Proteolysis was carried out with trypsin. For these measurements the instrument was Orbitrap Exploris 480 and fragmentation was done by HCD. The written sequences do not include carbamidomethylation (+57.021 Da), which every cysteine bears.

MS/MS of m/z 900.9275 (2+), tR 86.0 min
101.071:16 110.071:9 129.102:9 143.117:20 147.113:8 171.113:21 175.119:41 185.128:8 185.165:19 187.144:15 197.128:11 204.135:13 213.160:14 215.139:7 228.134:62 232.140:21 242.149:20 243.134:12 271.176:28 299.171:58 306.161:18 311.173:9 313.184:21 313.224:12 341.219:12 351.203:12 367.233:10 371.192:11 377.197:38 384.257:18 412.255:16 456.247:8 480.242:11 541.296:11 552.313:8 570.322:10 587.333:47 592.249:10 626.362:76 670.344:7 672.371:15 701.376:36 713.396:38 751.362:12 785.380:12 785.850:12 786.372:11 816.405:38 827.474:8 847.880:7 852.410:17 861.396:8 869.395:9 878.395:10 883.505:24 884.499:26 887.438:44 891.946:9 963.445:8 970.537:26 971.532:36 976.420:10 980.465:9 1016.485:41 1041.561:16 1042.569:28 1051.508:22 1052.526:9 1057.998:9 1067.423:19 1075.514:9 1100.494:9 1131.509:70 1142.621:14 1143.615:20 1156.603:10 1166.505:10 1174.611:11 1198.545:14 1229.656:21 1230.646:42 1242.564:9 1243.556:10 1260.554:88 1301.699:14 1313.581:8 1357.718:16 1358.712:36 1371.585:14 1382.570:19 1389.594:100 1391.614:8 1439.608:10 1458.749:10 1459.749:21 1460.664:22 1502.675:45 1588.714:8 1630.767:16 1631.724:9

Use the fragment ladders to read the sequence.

Converting the precursor at m/z 900.9275 (2+) to neutral mass gives 1799.840 Da.

y ions in order from the C-terminus, measured from water plus a proton (19.018):
y1 175.119: +156.101 = R
y2 306.161: +131.042 = M
y3 377.197: +71.036 = A
y5 587.333: +210.136 = a gap consistent with L/I + P
y6 701.376: +114.043 = N
y7 816.405: +115.029 = D
y8 887.438: +71.033 = A
y9 1016.485: +129.047 = E
y10 1131.509: +115.024 = D
y11 1260.554: +129.045 = E
y12 1389.594: +129.040 = E
y13 1502.675: +113.081 = L/I
Intact peptide (MH+) less the final y ion: 298.17 = a gap, left open

Beginning at a proton (1.007), read the b ions from the N-terminus:
b2 171.113: +170.106 = a gap consistent with A + V, or G + L/I
b3 228.134: +57.021 = G
b4 299.171: +71.037 = A
b5 412.255: +113.084 = L/I
b6 541.296: +129.041 = E
b7 670.344: +129.048 = E

Combined: {170.106}GALEEDEADN{210.136}AMR. These steps give only the mass of each gap. Each L may be isoleucine.

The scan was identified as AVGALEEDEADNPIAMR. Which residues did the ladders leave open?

- AV: calculated 170.106, observed 170.106
- PI: calculated 210.137, observed 210.136
The whole peptide comes to 1799.836 Da, against 1799.840 measured.

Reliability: secure
Ion assignments: {"1389.594": "y12", "1260.554": "y11", "1131.509": "y10", "228.134": "b3", "299.171": "b4", "587.333": "y5", "1502.675": "y13", "887.438": "y8", "1016.485": "y9", "175.119": "y1", "816.405": "y7", "377.197": "y3", "701.376": "y6", "271.176": "a4", "171.113": "b2", "143.117": "a2", "242.149": "int(GAL)", "306.161": "y2", "412.255": "b5", "1371.585": "y12-H2O", "243.134": "int(LE)", "371.192": "int(GALE)", "541.296": "b6", "185.128": "int(AL)", "215.139": "int(LE-CO)", "670.344": "b7"}
Looks chimeric with: VIQDFM(+15.99)AQTGDVEFGK, charge 2, m/z 900.93; its peaks: y1 147.113, y2 204.135, b2 213.160, b3 341.219, y3 351.203, b4 456.247, y4 480.242, y7 751.362, y8 852.410, y9 980.465, y10 1051.508, y11 1198.545